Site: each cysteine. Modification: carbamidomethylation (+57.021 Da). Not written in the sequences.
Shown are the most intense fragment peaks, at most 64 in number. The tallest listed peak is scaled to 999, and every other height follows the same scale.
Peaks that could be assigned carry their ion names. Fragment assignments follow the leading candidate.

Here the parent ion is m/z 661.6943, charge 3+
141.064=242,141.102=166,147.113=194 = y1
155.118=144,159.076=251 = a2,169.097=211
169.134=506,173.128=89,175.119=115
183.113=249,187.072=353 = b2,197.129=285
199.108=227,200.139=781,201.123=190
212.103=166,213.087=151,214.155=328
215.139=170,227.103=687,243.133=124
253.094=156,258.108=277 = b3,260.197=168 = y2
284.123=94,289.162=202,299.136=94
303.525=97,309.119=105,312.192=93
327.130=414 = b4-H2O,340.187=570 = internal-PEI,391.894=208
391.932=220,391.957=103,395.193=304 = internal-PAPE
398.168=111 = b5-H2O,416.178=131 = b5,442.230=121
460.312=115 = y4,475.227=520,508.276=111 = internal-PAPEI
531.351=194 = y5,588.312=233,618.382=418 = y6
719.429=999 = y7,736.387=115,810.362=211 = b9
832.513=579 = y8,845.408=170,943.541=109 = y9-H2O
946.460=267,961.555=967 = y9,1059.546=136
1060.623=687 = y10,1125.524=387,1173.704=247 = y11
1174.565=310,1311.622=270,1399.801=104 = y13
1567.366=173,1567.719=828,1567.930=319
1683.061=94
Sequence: ADASAPAPEIVELTSASILK - confident
Chemical formula: C87H147N21O31
Monoisotopic mass: 1982.0572 Da
Precursor error: +2.0 ppm
Share of listed intensity explained: 43%
Bonds covered: 14 of 19
From protein: protein disulfide-isomerase (A0A3Q0KSZ2)
Species: Schistosoma mansoni
Observed mass: 1982.061 Da
Stretches of unproven order: A1-D2, S4-A5, P6-A7, P8-E9, S17-I18
Likely also present: NLSDEIHDLTEQLGEGGR/3 at m/z 661.65, with 175.12 y1, 289.16 y3, 475.23 y5, 588.31 y6, 845.41 y8, 946.46 y9, 1059.55 y10, 1174.57 y11, 1311.62 y12

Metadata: Organism of origin: Schistosoma mansoni. Sample details: material: esophageal fragment; time: adult, 45 days after mouse infection. Digested with trypsin.